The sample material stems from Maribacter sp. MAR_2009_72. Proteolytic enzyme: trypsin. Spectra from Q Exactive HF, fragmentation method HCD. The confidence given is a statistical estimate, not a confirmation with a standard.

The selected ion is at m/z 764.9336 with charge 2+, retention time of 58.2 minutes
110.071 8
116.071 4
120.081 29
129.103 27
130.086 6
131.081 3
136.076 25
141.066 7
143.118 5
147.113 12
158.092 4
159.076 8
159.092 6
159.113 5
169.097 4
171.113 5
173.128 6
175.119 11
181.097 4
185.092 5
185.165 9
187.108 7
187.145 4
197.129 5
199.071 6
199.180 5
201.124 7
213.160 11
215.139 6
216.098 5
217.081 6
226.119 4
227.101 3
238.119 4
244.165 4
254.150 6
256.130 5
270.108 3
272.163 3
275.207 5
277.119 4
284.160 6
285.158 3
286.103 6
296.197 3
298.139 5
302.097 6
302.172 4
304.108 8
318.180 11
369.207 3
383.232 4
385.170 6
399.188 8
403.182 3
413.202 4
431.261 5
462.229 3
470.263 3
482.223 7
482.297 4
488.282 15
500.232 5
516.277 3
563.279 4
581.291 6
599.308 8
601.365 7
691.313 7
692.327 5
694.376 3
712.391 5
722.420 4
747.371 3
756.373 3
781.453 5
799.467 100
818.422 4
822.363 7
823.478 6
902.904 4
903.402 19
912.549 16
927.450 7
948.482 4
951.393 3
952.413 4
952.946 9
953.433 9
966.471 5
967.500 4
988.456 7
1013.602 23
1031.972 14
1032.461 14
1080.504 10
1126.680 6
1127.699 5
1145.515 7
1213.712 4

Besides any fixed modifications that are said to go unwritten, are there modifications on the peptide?
Negative.

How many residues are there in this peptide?
16 amino acid residues.

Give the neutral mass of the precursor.
The expression (m/z − 1.00728) × 2 evaluates to 1527.853 Da.

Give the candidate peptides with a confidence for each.
VSESLTIPTIGIGGGK (prob. 0.99)

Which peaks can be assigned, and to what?
147.113,y1
318.180,y4
431.261,y5
488.282,y6
601.365,y7
799.467,y9
912.549,y10
1013.602,y11
1126.680,y12
1213.712,y13
187.108,b2
403.182,b4
129.103,y1-18
130.086,y1-17
781.453,y9-18
169.097,b2-18
298.139,b3-18
385.170,b4-18
599.308,b6-18
712.391,b7-18
159.113,a2
254.150,int TIG-18
272.163,int TIG
284.160,int SLT-18
285.158,int GIGG
302.172,int SLT
482.297,int PTIGI

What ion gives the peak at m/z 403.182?
Ion: b4. m/z: 403.182. Corresponds to the first 4 residues (VSES), charge 1+.